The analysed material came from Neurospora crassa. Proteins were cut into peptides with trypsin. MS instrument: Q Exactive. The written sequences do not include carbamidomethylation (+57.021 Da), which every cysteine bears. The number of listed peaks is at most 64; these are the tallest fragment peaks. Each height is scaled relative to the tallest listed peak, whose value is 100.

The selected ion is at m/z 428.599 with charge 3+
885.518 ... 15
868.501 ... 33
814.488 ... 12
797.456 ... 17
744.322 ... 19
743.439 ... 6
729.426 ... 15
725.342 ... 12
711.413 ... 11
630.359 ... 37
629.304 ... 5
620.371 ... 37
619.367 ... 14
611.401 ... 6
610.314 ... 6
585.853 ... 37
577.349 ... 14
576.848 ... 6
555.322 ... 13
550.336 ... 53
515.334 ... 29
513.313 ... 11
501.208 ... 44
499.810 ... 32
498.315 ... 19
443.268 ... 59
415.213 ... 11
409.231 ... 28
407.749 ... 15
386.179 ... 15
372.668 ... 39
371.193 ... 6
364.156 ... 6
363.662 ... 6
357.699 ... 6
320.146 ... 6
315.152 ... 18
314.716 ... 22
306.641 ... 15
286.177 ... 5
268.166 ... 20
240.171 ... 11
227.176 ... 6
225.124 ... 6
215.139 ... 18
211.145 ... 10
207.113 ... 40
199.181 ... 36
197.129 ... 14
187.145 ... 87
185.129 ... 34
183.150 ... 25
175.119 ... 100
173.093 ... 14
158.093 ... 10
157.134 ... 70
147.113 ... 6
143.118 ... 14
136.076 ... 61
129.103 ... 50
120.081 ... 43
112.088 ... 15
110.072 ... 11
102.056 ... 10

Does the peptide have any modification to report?
No modifications to list.

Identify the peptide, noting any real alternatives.
  IATIAGEIALRR 99%

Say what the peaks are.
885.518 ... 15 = unknown
868.501 ... 33 = y8-NH3
814.488 ... 12 = y7
797.456 ... 17 = unknown
744.322 ... 19 = unknown
743.439 ... 6 = unknown
729.426 ... 15 = unknown
725.342 ... 12 = unknown
711.413 ... 11 = unknown
630.359 ... 37 = unknown
629.304 ... 5 = unknown
620.371 ... 37 = unknown
619.367 ... 14 = unknown
611.401 ... 6 = y5-NH3
610.314 ... 6 = unknown
585.853 ... 37 = y11++
577.349 ... 14 = unknown
576.848 ... 6 = y11-H2O++
555.322 ... 13 = unknown
550.336 ... 53 = y10++
515.334 ... 29 = unknown
513.313 ... 11 = unknown
501.208 ... 44 = unknown
499.810 ... 32 = y9++
498.315 ... 19 = y4-NH3
443.268 ... 59 = y8++
415.213 ... 11 = unknown
409.231 ... 28 = unknown
407.749 ... 15 = y7++
386.179 ... 15 = unknown
372.668 ... 39 = unknown
371.193 ... 6 = internal IAGE
364.156 ... 6 = unknown
363.662 ... 6 = unknown
357.699 ... 6 = unknown
320.146 ... 6 = unknown
315.152 ... 18 = unknown
314.716 ... 22 = y5++
306.641 ... 15 = unknown
286.177 ... 5 = b3
268.166 ... 20 = b3-H2O
240.171 ... 11 = unknown
227.176 ... 6 = unknown
225.124 ... 6 = unknown
215.139 ... 18 = internal TI
211.145 ... 10 = unknown
207.113 ... 40 = unknown
199.181 ... 36 = unknown
197.129 ... 14 = internal TI-H2O
187.145 ... 87 = internal TI-CO
185.129 ... 34 = b2
183.150 ... 25 = unknown
175.119 ... 100 = y1
173.093 ... 14 = internal AT
158.093 ... 10 = y1-NH3
157.134 ... 70 = a2
147.113 ... 6 = unknown
143.118 ... 14 = unknown
136.076 ... 61 = unknown
129.103 ... 50 = unknown
120.081 ... 43 = unknown
112.088 ... 15 = immonium R-NH3
110.072 ... 11 = unknown
102.056 ... 10 = immonium E

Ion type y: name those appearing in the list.
y1, y5, y7, y8, y9, y10 and y11.

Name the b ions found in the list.
b2 and b3.

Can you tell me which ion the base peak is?
That peak, m/z 175.119, is y1: the last residue (R), charge 1+.